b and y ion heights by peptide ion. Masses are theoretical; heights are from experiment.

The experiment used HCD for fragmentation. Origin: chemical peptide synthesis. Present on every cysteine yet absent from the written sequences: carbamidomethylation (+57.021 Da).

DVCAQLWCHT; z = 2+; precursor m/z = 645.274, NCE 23
120.066 1 y(1)
215.103 23 b(2)
257.124 14 y(2)
375.133 39 b(3)
417.155 24 y(3)
422.692 1 y(6)++
446.170 15 b(4)
538.226 100 y(8)++
574.229 15 b(5)
585.745 2 b(9)++
587.760 3 y(9)++
603.234 54 y(4)
687.313 23 b(6)
716.318 34 y(5)
844.377 26 y(6)
873.392 6 b(7)
915.414 36 y(7)
1033.423 1 b(8)
1075.445 29 y(8)

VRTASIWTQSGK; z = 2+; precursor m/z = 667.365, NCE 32
147.113 35 y(1)
204.134 62 y(2)
256.177 10 b(2)
291.166 100 y(3)
314.692 1 b(6)++
357.224 3 b(3)
407.732 8 b(7)++
419.225 22 y(4)
428.262 5 b(4)
458.256 9 b(8)++
515.294 17 b(5)
520.273 46 y(5)
522.285 2 b(9)++
565.801 5 b(10)++
617.831 3 y(11)++
628.378 77 b(6)
706.352 30 y(6)
814.457 75 b(7)
819.436 5 y(7)
906.468 7 y(8)
915.505 44 b(8)
977.505 6 y(9)
1043.563 51 b(9)
1078.553 16 y(10)
1130.595 27 b(10)
1187.617 23 b(11)

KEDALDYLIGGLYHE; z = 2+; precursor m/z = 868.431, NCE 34
148.060 1 y(1)
258.145 10 b(2)
285.119 100 y(2)
373.172 15 b(3)
418.195 1 b(7)++
444.209 9 b(4)
448.183 28 y(3)
474.737 1 b(8)++
531.279 1 b(9)++
557.293 14 b(5)
559.790 1 b(10)++
561.267 4 y(4)
588.301 1 b(11)++
618.288 9 y(5)
672.320 17 b(6)
675.310 40 y(6)
788.394 19 y(7)
794.904 3 b(14)++
835.383 8 b(7)
901.478 9 y(8)
948.467 11 b(8)
1061.551 7 b(9)
1064.541 11 y(9)
1118.573 1 b(10)
1175.594 4 b(11)
1179.568 11 y(10)
1288.678 4 b(12)
1292.652 3 y(11)
1363.689 2 y(12)
1451.742 1 b(13)
1478.716 1 y(13)

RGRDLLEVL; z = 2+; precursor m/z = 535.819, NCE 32
132.102 10 y(1)
231.170 11 y(2)
243.133 45 b(4)++
299.675 6 b(5)++
356.217 18 b(6)++
360.213 2 y(3)
370.231 2 b(3)
420.738 100 b(7)++
470.272 27 b(8)++
485.258 14 b(4)
586.381 3 y(5)
840.469 4 b(7)
914.531 4 y(8)

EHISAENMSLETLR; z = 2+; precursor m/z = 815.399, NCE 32
175.119 18 y(1)
267.109 99 b(2)
288.203 2 y(2)
380.193 41 b(3)
389.251 10 y(3)
467.225 3 b(4)
518.293 2 y(4)
631.377 2 y(5)
667.305 3 b(6)
718.409 10 y(6)
750.877 7 y(13)++
849.450 8 y(7)
963.493 20 y(8)
1092.535 21 y(9)
1163.573 22 y(10)
1250.604 100 y(11)
1363.689 54 y(12)